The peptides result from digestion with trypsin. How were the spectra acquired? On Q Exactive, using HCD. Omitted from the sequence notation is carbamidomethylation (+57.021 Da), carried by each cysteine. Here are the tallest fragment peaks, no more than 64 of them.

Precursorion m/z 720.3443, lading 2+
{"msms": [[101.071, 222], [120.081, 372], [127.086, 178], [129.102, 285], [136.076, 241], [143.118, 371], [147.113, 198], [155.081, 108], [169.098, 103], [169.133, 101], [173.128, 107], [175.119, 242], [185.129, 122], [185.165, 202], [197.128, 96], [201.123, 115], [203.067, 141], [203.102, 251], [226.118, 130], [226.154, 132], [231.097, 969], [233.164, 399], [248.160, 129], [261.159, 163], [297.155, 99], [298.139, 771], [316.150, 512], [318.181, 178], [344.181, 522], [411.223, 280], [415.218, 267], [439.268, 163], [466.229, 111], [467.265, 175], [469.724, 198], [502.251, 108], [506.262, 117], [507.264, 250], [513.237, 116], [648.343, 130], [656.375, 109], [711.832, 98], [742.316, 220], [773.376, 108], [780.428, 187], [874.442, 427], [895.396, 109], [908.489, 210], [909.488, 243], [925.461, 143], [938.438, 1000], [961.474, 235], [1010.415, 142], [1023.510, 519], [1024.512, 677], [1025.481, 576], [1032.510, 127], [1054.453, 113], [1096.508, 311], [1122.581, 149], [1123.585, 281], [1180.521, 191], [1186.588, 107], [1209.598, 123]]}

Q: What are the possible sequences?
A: TELASPVSDFM(ox)AR
Probability correct: 99%

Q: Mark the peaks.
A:
imm F	120.081
y_1	175.119
a_2	203.102
b_2	231.097
b_3	344.181
b_4	415.218
y_8++	469.724
b_5	502.251
y_9++	513.237
prec-NH3++	711.832
y_6	742.316
y_8-CH4SO	874.442
y_8	938.438
y_9-CH4SO	961.474
y_9	1025.481
y_10-CH4SO	1032.510
y_10	1096.508
y_11	1209.598

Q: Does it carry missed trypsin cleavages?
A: No missed sites.

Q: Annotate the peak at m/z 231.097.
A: The m/z 231.097 peak is b_2, meaning the first 2 residues (TE), charge 1+.

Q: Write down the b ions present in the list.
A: b2, b3, b4 and b5.